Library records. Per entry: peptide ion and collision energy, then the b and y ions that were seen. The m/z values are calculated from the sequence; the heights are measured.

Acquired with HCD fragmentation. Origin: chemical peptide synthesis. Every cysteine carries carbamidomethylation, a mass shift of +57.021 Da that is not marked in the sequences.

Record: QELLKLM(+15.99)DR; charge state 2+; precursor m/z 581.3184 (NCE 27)
```text
175.119 51.90 = y1
258.108 63.48 = b2
290.146 7.28 = y2
339.684 15.95 = y5^2+
371.193 58.94 = b3
396.226 17.22 = y6^2+
437.181 26.51 = y3
452.768 52.44 = y7^2+
484.277 16.15 = b4
517.289 20.15 = y8^2+
550.265 93.99 = y4
678.360 100.00 = y5
725.456 5.87 = b6
791.444 64.65 = y6
904.528 60.40 = y7
987.518 8.53 = b8
1033.571 5.39 = y8
```

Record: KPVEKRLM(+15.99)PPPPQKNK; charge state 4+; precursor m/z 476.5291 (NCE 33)
```text
131.081 16.98 = y2^2+
147.113 32.17 = y1
226.155 21.10 = b2
261.156 31.01 = y2
307.685 4.22 = y5^2+
333.532 3.73 = b8^3+
356.211 8.29 = y6^2+
365.883 44.44 = b9^3+
389.251 39.17 = y3
398.234 35.23 = b10^3+
453.264 7.77 = y8^2+
454.266 15.58 = b4
499.794 21.86 = b8^2+
517.309 17.33 = y4
548.320 18.39 = b14^3+
548.321 18.39 = b9^2+
596.847 7.85 = b10^2+
614.362 100.00 = y5
711.415 28.18 = y6
757.929 5.05 = b13^2+
808.468 13.59 = y7
905.520 5.57 = y8
```

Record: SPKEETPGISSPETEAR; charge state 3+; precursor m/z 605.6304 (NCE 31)
```text
157.097 11.71 = b3^2+
175.119 10.14 = y1
185.092 11.02 = b2
246.156 9.94 = y2
286.140 2.41 = b5^2+
313.187 2.64 = b3
351.674 58.98 = y6^2+
395.190 10.41 = y7^2+
413.701 11.15 = b8^2+
442.230 4.23 = b4
470.243 6.06 = b9^2+
476.246 14.28 = y4
513.759 8.48 = b10^2+
557.275 4.00 = b11^2+
571.272 4.96 = b5
572.286 11.05 = y11^2+
605.801 100.00 = b12^2+
672.320 20.81 = b6
687.331 5.05 = y13^2+
702.342 79.25 = y6
769.373 3.40 = b7
789.374 29.37 = y7
820.886 4.20 = b16^2+
826.394 51.61 = b8
876.406 49.63 = y8
939.478 9.84 = b9
989.490 4.74 = y9
1026.510 3.89 = b10
1113.542 4.86 = b11
```